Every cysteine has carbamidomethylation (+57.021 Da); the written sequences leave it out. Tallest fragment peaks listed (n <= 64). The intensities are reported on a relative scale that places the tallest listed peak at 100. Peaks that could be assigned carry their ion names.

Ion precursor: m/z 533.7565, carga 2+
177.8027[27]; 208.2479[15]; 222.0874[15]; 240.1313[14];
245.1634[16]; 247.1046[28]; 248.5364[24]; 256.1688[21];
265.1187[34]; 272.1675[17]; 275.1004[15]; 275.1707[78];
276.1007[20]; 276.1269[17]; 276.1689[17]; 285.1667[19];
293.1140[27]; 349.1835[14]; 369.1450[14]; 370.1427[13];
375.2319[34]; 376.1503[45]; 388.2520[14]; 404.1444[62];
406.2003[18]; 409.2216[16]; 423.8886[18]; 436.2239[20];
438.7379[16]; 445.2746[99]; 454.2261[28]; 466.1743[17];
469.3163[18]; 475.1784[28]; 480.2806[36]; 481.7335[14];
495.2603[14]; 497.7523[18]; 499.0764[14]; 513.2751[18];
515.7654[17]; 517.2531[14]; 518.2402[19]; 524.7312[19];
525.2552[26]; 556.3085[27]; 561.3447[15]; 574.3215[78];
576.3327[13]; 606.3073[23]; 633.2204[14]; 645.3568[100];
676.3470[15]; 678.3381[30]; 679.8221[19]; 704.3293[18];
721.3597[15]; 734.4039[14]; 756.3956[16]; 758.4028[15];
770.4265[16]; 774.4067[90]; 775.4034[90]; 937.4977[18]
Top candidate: no reliable match
Observed mass: 1065.498 Da

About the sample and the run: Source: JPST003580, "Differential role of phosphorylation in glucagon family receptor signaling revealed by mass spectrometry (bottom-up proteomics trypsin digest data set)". Taxonomy: Homo sapiens. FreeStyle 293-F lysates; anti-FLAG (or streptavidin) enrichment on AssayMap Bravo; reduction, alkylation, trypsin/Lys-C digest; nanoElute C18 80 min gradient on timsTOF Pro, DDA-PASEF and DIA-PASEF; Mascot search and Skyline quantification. Sample conditions: strain: FreeStyle 293-F; material: cells; treatment: GIP (1-42); dose: 1 µM; time: 10 min. Digestion protease: trypsin.